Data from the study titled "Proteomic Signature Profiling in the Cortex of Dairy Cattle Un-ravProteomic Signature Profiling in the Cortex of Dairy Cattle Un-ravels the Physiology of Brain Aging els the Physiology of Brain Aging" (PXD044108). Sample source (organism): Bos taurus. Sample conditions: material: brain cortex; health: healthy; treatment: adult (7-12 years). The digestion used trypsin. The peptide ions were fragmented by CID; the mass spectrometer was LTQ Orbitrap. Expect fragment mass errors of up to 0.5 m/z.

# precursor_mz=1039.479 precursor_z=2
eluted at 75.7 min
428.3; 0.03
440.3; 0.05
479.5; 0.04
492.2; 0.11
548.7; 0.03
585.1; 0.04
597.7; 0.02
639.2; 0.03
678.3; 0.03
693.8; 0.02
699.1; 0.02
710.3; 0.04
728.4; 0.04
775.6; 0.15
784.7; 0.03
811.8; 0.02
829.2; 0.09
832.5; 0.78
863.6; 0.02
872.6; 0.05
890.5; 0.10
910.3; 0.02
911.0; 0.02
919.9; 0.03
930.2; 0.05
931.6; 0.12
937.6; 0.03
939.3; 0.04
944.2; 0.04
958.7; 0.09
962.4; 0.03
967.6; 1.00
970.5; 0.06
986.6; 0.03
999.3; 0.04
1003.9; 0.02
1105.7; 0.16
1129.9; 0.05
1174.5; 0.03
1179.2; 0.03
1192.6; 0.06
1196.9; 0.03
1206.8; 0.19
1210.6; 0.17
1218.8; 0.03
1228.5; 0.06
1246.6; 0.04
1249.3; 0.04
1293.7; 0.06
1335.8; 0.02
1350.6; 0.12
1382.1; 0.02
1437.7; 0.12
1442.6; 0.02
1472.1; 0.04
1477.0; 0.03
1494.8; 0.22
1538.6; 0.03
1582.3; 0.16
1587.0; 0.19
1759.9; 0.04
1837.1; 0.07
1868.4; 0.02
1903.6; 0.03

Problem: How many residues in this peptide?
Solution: It contains 23 residues.

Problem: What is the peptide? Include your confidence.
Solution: SGPGPTSGSGSTSSVGPADSVMR [confident]

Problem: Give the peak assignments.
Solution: 967.6: y21++, 832.5: y8, 1494.8: y16, 1587.0: b19, 1206.8: y12, 1105.7: y11, 775.6: y7, 1350.6: y14, 931.6: y9, 1437.7: y15, 492.2: y4, 890.5: y19++, 958.7: y21-H2O++, 1837.1: y20, 1293.7: y13, 872.6: b11, 1246.6: b15, 479.5: b6-H2O, 728.4: b9, 678.3: y6